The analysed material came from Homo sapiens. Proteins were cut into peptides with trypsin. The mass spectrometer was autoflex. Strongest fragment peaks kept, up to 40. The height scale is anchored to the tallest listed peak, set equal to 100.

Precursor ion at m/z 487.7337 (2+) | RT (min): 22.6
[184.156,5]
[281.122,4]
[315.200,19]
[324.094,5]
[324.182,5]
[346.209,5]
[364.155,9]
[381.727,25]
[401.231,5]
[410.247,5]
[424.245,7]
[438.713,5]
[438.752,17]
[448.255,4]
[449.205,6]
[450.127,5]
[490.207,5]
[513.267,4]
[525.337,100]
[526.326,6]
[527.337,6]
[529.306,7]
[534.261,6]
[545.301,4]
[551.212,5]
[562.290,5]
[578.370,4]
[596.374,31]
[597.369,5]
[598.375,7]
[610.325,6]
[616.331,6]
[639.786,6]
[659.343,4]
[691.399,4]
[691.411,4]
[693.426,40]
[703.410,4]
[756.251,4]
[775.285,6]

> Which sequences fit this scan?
{"GGS[+79.9663]PAPLPAK": "99%"}

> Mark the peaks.
525.34 is y5; 693.43 is y7; 596.37 is y6; 381.73 is y8-H3PO4(2+); 315.20 is y3; 438.75 is parent-H3PO4(2+); 410.25 is y9-H3PO4(2+); 562.29 is b7-H3PO4; 281.12 is b4-H3PO4; 659.34 is b8-H3PO4

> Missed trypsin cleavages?
Missed sites: 0.

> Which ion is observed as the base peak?
m/z 525.337 represents y5, namely the last 5 residues (PLPAK), charge 1+.

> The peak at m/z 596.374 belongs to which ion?
At m/z 596.374 the ion is y6, which denotes the last 6 residues (APLPAK), charge 1+.